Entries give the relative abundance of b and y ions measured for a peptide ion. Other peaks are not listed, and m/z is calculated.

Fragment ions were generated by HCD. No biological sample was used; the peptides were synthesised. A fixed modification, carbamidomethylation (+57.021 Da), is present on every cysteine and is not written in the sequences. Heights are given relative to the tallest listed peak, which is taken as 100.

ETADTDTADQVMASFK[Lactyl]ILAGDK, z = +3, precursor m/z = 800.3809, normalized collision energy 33
(147.113 32) <y1>
(231.098 9) <b2>
(262.140 11) <y2>
(319.161 55) <y3>
(390.198 100) <y4>
(408.745 4) <y7++>
(417.162 7) <b4>
(482.279 9) <y8++>
(503.282 80) <y5>
(518.209 5) <b5>
(525.795 5) <y9++>
(616.366 69) <y6>
(633.236 10) <b6>
(734.284 18) <b7>
(805.321 22) <b8>
(816.483 54) <y7>
(920.348 18) <b9>
(963.551 48) <y8>
(1048.406 41) <b10>
(1050.583 89) <y9>
(1121.620 83) <y10>
(1147.475 17) <b11>
(1252.661 87) <y11>
(1351.729 16) <y12>

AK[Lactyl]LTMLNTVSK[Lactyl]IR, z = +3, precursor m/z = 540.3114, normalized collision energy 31
(175.119 23) <y1>
(272.160 33) <b2>
(288.203 20) <y2>
(337.713 2) <y5++>
(365.712 1) <b6++>
(385.245 11) <b3>
(388.237 1) <y6++>
(486.292 10) <b4>
(488.319 11) <y3>
(575.351 100) <y4>
(617.333 14) <b5>
(617.845 1) <y10++>
(674.420 37) <y5>
(730.417 11) <b6>
(775.467 12) <y6>
(844.460 1) <b7>
(889.510 7) <y7>
(945.507 2) <b8>
(1002.594 1) <y8>
(1044.576 1) <b9>
(1133.635 1) <y9>

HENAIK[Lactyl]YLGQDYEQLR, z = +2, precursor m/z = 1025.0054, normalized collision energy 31
(175.119 27) <y1>
(267.109 100) <b2>
(288.203 7) <y2>
(381.152 25) <b3>
(416.262 16) <y3>
(452.189 61) <b4>
(545.304 9) <y4>
(565.273 70) <b5>
(708.367 37) <y5>
(742.873 1) <y11++>
(765.389 56) <b6>
(823.394 11) <y6>
(881.408 1) <b14++>
(928.452 37) <b7>
(937.950 1) <b15++>
(951.453 10) <y7>
(956.476 2) <y15++>
(1008.474 75) <y8>
(1041.536 30) <b8>
(1098.558 5) <b9>
(1121.559 39) <y9>
(1226.616 3) <b10>
(1284.622 67) <y10>
(1341.643 9) <b11>
(1484.738 53) <y11>
(1504.707 2) <b12>
(1597.822 15) <y12>
(1633.749 4) <b13>
(1668.859 13) <y13>
(1761.808 1) <b14>
(1782.902 26) <y14>
(1874.892 1) <b15>
(1911.945 6) <y15>

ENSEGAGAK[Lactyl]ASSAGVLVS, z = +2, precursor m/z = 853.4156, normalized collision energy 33
(205.118 48) <y2>
(244.093 88) <b2>
(318.202 14) <y3>
(331.125 15) <b3>
(458.704 26) <b9++>
(494.223 45) <b10++>
(588.226 14) <b6>
(716.285 16) <b8>
(800.894 15) <b17++>
(916.401 38) <b9>
(987.438 55) <b10>
(1232.539 16) <b13>
(1289.560 100) <b14>
(1388.629 35) <b15>

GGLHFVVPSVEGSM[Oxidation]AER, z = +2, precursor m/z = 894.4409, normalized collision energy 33
(175.119 100) <y1>
(228.134 27) <b3>
(304.162 18) <y2>
(365.193 54) <b4>
(512.262 51) <b5>
(611.330 39) <b6>
(710.398 25) <b7>
(1078.483 69) <y10>
(1177.552 23) <y11>
(1276.620 22) <y12>

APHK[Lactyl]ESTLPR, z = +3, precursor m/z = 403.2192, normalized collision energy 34
(136.589 3) <y2++>
(169.097 5) <b2>
(175.119 69) <y1>
(193.132 1) <y3++>
(253.640 2) <b4++>
(272.172 100) <y2>
(306.156 9) <b3>
(318.161 3) <b5++>
(361.677 1) <b6++>
(385.256 30) <y3>
(412.201 12) <b7++>
(486.303 28) <y4>
(506.272 8) <b4>
(520.280 16) <y8++>
(568.807 3) <y9++>
(573.336 26) <y5>
(635.315 7) <b5>
(702.378 15) <y6>
(722.347 2) <b6>
(823.394 1) <b7>
(902.494 26) <y7>
(1039.553 2) <y8>

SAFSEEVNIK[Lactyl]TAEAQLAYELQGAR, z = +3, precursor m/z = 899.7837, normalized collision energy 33
(159.076 6) <b2>
(175.119 12) <y1>
(246.156 3) <y2>
(303.178 21) <y3>
(306.145 9) <b3>
(393.177 5) <b4>
(418.717 1) <y7++>
(431.236 15) <y4>
(522.219 4) <b5>
(544.320 28) <y5>
(589.290 1) <b10++>
(639.814 1) <b11++>
(651.262 10) <b6>
(673.363 30) <y6>
(739.854 1) <b13++>
(750.330 10) <b7>
(775.373 2) <b14++>
(836.426 75) <y7>
(864.373 7) <b8>
(907.463 100) <y8>
(977.457 18) <b9>
(1020.547 47) <y9>
(1148.606 27) <y10>
(1177.573 5) <b10>
(1219.643 20) <y11>
(1278.621 3) <b11>
(1348.686 12) <y12>
(1349.658 9) <b12>
(1419.723 10) <y13>
(1478.701 1) <b13>
(1520.770 12) <y14>
(1720.886 4) <y15>

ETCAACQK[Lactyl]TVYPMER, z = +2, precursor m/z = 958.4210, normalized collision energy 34
(175.119 28) <y1>
(304.162 5) <y2>
(435.202 4) <y3>
(532.255 100) <y4>
(695.318 64) <y5>
(794.387 18) <y6>
(895.434 35) <y7>
(1095.550 29) <y8>
(1223.609 19) <y9>

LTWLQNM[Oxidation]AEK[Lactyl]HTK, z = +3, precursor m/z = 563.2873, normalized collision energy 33
(147.113 54) <y1>
(215.139 100) <b2>
(248.160 65) <y2>
(293.171 6) <y4++>
(385.219 64) <y3>
(401.218 25) <b3>
(466.729 12) <y7++>
(523.750 27) <y8++>
(585.336 82) <y4>
(587.780 46) <y9++>
(644.322 95) <y10++>
(714.378 69) <y5>
(737.361 40) <y11++>
(756.404 9) <b6>
(785.415 91) <y6>
(787.885 15) <y12++>
(932.451 36) <y7>
(1046.494 95) <y8>
(1174.552 52) <y9>
(1287.636 29) <y10>

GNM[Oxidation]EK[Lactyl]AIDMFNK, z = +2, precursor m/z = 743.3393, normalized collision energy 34
(147.113 80) <y1>
(172.072 47) <b2>
(261.156 84) <y2>
(384.191 19) <y6++>
(408.224 56) <y3>
(448.150 18) <b4>
(539.265 63) <y4>
(654.292 95) <y5>
(767.376 53) <y6>
(838.413 100) <y7>
(1038.529 27) <y8>
(1167.571 40) <y9>

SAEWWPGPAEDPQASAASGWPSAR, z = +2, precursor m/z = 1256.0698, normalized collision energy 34
(159.076 10) <b2>
(175.119 8) <y1>
(246.156 2) <y2>
(288.119 23) <b3>
(430.241 27) <y4>
(474.198 14) <b4>
(616.320 2) <y5>
(660.278 5) <b5>
(673.342 6) <y6>
(760.374 8) <y7>
(831.411 7) <y8>
(849.398 4) <y17++>
(877.908 2) <y18++>
(902.448 7) <y9>
(926.435 22) <y19++>
(989.480 11) <y10>
(1019.474 6) <y20++>
(1060.517 10) <y11>
(1188.576 2) <y12>
(1285.628 100) <y13>
(1400.655 10) <y14>
(1529.698 5) <y15>
(1697.788 3) <y17>
(1754.809 4) <y18>
(1851.862 27) <y19>

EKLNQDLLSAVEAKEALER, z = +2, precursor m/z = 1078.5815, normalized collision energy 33
(175.119 48) <y1>
(258.145 100) <b2>
(371.229 24) <b3>
(485.272 23) <b4>
(613.330 15) <b5>
(617.325 14) <y5>
(728.357 17) <b6>
(841.441 18) <b7>
(1041.557 19) <b9>
(1112.595 16) <b10>

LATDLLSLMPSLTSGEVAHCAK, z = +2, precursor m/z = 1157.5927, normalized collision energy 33
(147.113 4) <y1>
(185.128 17) <b2>
(286.176 4) <b3>
(378.181 22) <y3>
(401.203 39) <b4>
(514.287 29) <b5>
(515.240 39) <y4>
(586.277 30) <y5>
(627.371 9) <b6>
(685.345 12) <y6>
(714.403 17) <b7>
(871.409 12) <y8>
(958.441 16) <y9>
(1059.489 11) <y10>
(1172.573 6) <y11>
(1259.605 6) <y12>
(1356.658 100) <y13>
(1487.698 28) <y14>
(1687.814 9) <y16>